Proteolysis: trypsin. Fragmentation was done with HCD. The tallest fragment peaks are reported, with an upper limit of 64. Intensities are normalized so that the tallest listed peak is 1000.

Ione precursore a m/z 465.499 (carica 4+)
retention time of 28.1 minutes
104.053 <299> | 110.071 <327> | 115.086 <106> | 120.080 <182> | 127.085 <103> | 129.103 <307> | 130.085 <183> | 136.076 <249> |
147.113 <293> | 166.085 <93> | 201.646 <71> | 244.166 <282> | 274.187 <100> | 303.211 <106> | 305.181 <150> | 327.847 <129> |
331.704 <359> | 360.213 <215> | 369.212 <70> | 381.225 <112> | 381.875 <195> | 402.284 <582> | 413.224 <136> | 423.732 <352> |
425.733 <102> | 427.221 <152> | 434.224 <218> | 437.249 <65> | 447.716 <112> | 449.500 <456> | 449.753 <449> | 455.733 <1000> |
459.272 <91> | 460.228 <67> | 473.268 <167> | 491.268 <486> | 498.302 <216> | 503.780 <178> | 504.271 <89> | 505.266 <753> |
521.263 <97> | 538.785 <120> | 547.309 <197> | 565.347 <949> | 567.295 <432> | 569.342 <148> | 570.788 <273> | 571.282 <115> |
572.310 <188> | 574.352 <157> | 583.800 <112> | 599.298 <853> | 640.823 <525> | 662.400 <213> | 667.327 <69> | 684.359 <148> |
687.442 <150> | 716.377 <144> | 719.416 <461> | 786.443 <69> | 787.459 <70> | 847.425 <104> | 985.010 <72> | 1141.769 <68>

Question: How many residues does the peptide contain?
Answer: 16 amino acid residues.

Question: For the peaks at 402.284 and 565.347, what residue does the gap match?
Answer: The spacing of 163.063 matches tyrosine (Y), whose residue mass is 163.063.

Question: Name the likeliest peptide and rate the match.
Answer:
1. IRIDAM[Oxidation]HGVMGPYVRK (near certain, 99%)

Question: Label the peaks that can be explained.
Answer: 147.113 [y1], 303.211 [y2], 402.284 [y3], 201.646 [y3++], 565.347 [y4], 662.400 [y5], 331.704 [y5++], 719.416 [y6], 360.213 [y6++], 425.733 [y7++], 503.780 [y9++], 572.310 [y10++], 381.875 [y10+++], 498.302 [b4], 569.342 [b5], 716.377 [b6], 427.221 [b7++], 455.733 [b8++], 505.266 [b9++], 570.788 [b10++], 599.298 [b11++], 129.103 [y1-H2O], 130.085 [y1-NH3], 127.085 [b2-NH3++], 449.500 [precursor-CH4SO++++], 104.053 [imm M], 110.071 [imm H], 136.076 [imm Y], 449.753 [precursor-CH4SO++++ isotope]